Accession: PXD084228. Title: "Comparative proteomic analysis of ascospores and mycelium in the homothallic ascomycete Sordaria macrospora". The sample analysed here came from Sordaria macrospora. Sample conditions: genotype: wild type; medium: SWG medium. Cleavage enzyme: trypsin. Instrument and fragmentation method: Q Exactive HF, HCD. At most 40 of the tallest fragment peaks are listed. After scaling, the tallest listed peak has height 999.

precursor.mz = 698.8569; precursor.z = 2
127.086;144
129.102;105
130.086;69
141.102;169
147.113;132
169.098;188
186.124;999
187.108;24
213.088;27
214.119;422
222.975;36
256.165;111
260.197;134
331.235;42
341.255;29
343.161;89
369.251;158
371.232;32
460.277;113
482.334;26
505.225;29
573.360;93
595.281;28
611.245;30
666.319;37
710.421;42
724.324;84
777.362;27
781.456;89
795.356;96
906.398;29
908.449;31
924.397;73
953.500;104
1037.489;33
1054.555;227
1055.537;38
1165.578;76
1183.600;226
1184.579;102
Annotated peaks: y1 at 147.11, y2 at 260.20, y4 at 460.28, y5 at 573.36, y6 at 710.42, y7 at 781.46, y9 at 953.50, y10 at 1054.56, y11 at 1183.60, b2 at 214.12, b3 at 343.16, y1-18 at 129.10, y1-17 at 130.09, y3-18 at 371.23, y11-18 at 1165.58, a2 at 186.12
Candidate: NVETGDAHLAELK
Confidence in the match: confident
PTMs: none; Elemental formula: C59H97N17O22; Theoretical neutral mass: 1395.6994 Da; Matched intensity: 65%; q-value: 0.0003; Protein match: Uncharacterized protein (SMACR_00871, A0A8S9A7H8); Protein positions: 267-279; Taxon: Sordaria macrospora; Measured neutral mass: 1395.699 Da; Order not fixed by the main ion series: N1-V2, G5-D6, A10-E11